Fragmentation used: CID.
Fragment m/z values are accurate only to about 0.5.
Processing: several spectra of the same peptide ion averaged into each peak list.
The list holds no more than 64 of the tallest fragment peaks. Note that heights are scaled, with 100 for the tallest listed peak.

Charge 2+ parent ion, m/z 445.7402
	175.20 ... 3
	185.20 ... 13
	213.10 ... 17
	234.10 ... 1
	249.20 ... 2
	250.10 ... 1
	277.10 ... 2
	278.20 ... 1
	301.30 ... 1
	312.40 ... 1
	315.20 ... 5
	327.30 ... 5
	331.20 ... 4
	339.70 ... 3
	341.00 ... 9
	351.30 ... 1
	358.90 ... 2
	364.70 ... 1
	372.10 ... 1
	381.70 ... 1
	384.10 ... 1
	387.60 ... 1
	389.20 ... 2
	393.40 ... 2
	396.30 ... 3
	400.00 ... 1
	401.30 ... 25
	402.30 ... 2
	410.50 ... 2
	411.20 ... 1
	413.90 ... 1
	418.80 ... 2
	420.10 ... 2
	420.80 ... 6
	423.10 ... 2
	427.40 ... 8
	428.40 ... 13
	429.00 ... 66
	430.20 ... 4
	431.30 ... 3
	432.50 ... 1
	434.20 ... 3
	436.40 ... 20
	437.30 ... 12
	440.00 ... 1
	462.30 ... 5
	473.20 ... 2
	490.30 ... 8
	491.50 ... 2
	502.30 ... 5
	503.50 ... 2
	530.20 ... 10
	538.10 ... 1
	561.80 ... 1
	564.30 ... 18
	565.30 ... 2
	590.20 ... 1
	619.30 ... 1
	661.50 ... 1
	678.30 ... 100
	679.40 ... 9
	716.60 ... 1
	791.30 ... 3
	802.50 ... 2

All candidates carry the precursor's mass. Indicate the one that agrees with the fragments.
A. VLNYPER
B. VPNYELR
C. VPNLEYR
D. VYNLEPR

Option A, VLNYPER.

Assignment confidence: 0.98
Fragment assignments: {"y1": 175.20, "a2": 185.20, "b2": 213.10, "b3": 327.30, "y5++": 339.70, "y6++": 396.30, "y3": 401.30, "y3 M+1": 402.30, "a4": 462.30, "b4-NH3": 473.20, "b4": 490.30, "y4": 564.30, "y4 M+1": 565.30, "y5": 678.30, "y5 M+1": 679.40, "y6": 791.30}